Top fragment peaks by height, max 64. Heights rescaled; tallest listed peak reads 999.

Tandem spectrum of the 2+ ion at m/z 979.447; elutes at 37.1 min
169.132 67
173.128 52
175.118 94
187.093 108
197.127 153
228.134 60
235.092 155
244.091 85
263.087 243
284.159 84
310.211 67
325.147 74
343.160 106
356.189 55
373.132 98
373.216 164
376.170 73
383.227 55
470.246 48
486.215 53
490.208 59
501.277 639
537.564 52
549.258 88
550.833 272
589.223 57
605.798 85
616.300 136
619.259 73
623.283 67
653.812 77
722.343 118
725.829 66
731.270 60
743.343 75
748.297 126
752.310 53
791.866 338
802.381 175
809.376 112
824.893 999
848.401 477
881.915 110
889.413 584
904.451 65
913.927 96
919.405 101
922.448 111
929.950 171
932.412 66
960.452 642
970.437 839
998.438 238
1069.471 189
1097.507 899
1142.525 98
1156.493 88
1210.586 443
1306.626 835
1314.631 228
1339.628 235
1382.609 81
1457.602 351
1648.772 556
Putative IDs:
  MMINEELHASWDQPTR: 99%
Modified residues: none; Calculated mass: 1956.8822 Da; Matched intensity: 61%; Backbone bonds with an ion: 14 of 15; Precursor neutral mass: 1956.879 Da; Residues the ladder does not order: P14-T15
Assigned peaks: 175.118 y1; 228.134 IN internal; 235.092 a2; 244.091 NE internal; 263.087 b2; 356.189 y3-NH3; 373.132 NEE internal; 373.216 y3; 376.170 b3; 486.215 INEE internal; 490.208 b4; 501.277 y4; 549.258 y9++; 605.798 y10++; 616.300 y5; 619.259 b5; 725.829 y12-H2O++; 731.270 b6-NH3; 748.297 b6; 791.866 y13++; 802.381 y6; 848.401 y14++; 889.413 y7; 913.927 y15++; 960.452 y8; 970.437 p-H2O++; 998.438 b8; 1069.471 b9; 1097.507 y9; 1156.493 b10; 1210.586 y10; 1339.628 y11; 1457.602 b12
Likely also present: VPLPSSAPASELSPEAYSR/2 at m/z 979.50, with 197.127 b2; 310.211 b3; 722.343 y6; 809.376 y7; 1306.626 y12; 1648.772 y16

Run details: Species: Arabidopsis thaliana. Conditions of this sample: material: cell suspension culture; extract: GSrhino affinity purification, on-bead digest. Proteolytic enzyme: trypsin. Mass spectrometer used: Q Exactive.